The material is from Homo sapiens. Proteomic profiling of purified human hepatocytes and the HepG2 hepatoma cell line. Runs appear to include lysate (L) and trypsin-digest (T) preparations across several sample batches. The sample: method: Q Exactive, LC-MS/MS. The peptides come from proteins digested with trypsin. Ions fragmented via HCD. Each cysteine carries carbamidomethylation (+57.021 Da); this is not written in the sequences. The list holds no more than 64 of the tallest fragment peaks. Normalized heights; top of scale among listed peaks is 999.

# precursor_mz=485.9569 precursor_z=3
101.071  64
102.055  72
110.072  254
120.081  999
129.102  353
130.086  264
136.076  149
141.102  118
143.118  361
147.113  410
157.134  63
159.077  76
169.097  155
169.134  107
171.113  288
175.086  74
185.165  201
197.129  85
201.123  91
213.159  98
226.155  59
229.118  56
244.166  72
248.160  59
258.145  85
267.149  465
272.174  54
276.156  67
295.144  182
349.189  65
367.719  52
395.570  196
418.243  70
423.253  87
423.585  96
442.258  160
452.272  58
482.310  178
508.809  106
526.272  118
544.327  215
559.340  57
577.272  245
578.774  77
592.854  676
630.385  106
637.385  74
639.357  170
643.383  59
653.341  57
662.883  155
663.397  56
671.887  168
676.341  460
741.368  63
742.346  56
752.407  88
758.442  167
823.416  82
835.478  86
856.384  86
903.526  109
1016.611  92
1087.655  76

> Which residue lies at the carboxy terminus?
K (lysine).

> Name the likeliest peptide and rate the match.
LGTPALTSRGLLEK (confidence 0.99)

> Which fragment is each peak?
147.11: y1, 276.16: y2, 559.34: y5, 903.53: y8, 1016.61: y9, 508.81: y9^2, 1087.66: y10, 544.33: y10^2, 592.85: y11^2, 395.57: y11^3, 643.38: y12^2, 671.89: y13^2, 171.11: b2, 129.10: y1-18, 130.09: y1-17, 258.15: y2-18, 662.88: y13-18^2, 143.12: a2, 244.17: a3, 102.06: imm(E)